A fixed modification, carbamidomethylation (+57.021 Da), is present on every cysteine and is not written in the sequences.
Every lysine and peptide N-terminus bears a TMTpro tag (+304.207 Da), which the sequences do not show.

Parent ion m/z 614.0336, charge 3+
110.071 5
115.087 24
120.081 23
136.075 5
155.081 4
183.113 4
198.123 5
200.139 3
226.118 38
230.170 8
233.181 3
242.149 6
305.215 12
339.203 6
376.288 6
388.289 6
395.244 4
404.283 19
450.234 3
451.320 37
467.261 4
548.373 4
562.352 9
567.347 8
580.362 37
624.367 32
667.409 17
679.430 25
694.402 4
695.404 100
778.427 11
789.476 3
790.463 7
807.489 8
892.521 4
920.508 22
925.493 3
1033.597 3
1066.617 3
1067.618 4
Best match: VYGAPQLQVEK, very strong
PTMs: only the fixed ones | Precursor mass error: +2.1 ppm | Backbone bonds with an ion: 9 of 10 | Protein: Alpha-1,3-mannosyl-glycoprotein 2-beta-N-acetylglucosaminyltransferase (MGAT1, P26572) | Residues: 362-372 | Species: Homo sapiens | Observed mass: 1839.079 Da | Order not shown by the fragments: P5-Q6
Peak annotations: 136.075 Y immonium, 198.123 int PQ-CO, 226.118 int PQ, 242.149 int QL, 305.215 tag ion, 339.203 int PQL, 376.288 a(1), 395.244 y(4)-H2O++, 404.283 b(1), 451.320 y(1), 467.261 int PQLQ, 562.352 y(2)-H2O, 567.347 b(2), 580.362 y(2), 624.367 b(3), 667.409 a(4), 679.430 y(3), 695.404 b(4), 789.476 y(4)-H2O, 790.463 y(4)-NH3, 807.489 y(4), 892.521 a(6), 920.508 b(6), 1033.597 b(7)

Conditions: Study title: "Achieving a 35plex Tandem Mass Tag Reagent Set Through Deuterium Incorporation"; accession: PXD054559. The material is from Homo sapiens. Sample details: material: cells. Digestion was done with trypsin. Dissociation method: HCD.